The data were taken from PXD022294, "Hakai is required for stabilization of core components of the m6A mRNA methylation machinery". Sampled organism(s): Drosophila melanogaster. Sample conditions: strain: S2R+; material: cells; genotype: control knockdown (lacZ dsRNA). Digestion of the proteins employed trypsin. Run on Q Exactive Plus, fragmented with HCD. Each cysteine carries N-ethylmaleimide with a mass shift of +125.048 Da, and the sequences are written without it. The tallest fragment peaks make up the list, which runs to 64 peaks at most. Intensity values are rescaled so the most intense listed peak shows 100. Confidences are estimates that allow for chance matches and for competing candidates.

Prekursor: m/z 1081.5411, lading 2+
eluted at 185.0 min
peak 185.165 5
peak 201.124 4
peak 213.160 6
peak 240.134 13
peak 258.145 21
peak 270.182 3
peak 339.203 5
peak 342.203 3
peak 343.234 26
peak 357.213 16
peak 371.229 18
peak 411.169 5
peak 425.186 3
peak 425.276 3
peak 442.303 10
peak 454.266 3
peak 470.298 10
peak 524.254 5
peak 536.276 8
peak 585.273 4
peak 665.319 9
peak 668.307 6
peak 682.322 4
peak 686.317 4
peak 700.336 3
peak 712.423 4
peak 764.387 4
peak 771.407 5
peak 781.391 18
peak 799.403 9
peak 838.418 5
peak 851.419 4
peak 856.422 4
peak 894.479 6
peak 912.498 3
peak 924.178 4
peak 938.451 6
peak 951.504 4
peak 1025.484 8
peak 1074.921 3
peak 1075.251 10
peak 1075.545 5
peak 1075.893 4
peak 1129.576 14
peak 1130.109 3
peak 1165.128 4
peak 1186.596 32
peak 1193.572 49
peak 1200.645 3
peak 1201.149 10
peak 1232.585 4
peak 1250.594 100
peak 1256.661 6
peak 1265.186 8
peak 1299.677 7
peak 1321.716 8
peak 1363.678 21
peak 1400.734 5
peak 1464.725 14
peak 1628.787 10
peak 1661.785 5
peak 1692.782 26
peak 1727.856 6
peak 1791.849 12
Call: LSGIVCTIGPASSSVEM(ox)LEK (prob. 99%)
Modified residues: oxidation on M17; Elemental formula: C92H156N22O33S2; Theoretical neutral mass: 2161.0647 Da; Error: +1.4 ppm; Cleavages seen: 14 of 19; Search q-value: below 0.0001; Protein match: Pyruvate kinase (Pyk, O62619); Position in protein: 47-66; Taxon: Drosophila melanogaster; Residues the ladder does not order: L1-S2, P10-A11, M17-K20
Peaks accounted for:
185.17 → internal IV-CO
201.12 → b2
213.16 → internal IV
240.13 → b3-H2O
258.15 → b3
270.18 → internal GIV
339.20 → internal IGPA
343.23 → a4
357.21 → internal SGIV
371.23 → b4
442.30 → a5
470.30 → b5
536.28 → y4
665.32 → y5
764.39 → y6
771.41 → a7
781.39 → b7-H2O
799.40 → b7
851.42 → y7
894.48 → b8-H2O
938.45 → y8
951.50 → b9-H2O
1025.48 → y9
1129.58 → y11-CH4SO
1186.60 → y12-CH4SO
1193.57 → y11
1232.59 → y12-H2O
1250.59 → y12
1299.68 → y13-CH4SO
1363.68 → y13
1400.73 → y14-CH4SO
1464.73 → y14
1628.79 → y15-CH4SO
1692.78 → y15
1727.86 → y16-CH4SO
1791.85 → y16